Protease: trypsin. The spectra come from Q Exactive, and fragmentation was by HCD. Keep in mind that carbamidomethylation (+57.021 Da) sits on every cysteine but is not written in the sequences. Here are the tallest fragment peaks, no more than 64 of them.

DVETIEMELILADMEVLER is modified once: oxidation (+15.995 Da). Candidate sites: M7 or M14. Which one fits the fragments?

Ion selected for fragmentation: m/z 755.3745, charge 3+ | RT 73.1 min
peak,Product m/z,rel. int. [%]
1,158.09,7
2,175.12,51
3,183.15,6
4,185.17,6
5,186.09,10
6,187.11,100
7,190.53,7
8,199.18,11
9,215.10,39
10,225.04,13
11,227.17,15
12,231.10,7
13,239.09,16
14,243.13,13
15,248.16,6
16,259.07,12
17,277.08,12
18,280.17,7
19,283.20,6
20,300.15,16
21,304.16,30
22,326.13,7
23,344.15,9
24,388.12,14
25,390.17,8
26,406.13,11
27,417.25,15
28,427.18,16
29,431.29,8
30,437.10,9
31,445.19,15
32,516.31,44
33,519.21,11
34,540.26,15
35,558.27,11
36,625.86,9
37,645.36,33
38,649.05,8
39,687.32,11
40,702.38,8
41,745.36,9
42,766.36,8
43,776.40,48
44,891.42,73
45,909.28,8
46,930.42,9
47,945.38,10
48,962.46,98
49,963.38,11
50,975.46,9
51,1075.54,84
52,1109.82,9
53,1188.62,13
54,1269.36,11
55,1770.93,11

The signal assigned to y7 at 891.42, y8 at 962.46 and y9 at 1075.54 is compatible with M7 and not with M14. M7 bears the modification, and the peptide is DVETIEM(ox)ELILADMEVLER.

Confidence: 0.99
Peak annotations: y1-NH3 (158.09) | y1 (175.12) | a2 (187.11) | int(LI-CO) (199.18) | b2 (215.10) | int(LI) (227.17) | int(ET) (231.10) | int(IE) (243.13) | int(EM(ox)-H2O) (259.07) | int(EM(ox)) (277.08) | int(LAD) (300.15) | y2 (304.16) | b3-H2O (326.13) | b3 (344.15) | int(EM(ox)E-H2O) (388.12) | int(IEM(ox)) (390.17) | int(EM(ox)E) (406.13) | y3 (417.25) | b4-H2O (427.18) | b4 (445.19) | y4 (516.31) | int(IEM(ox)E) (519.21) | b5-H2O (540.26) | b5 (558.27) | y5 (645.36) | b6 (687.32) | y6 (776.40) | y7 (891.42) | b8-H2O (945.38) | y8 (962.46) | y9 (1075.54) | y10 (1188.62)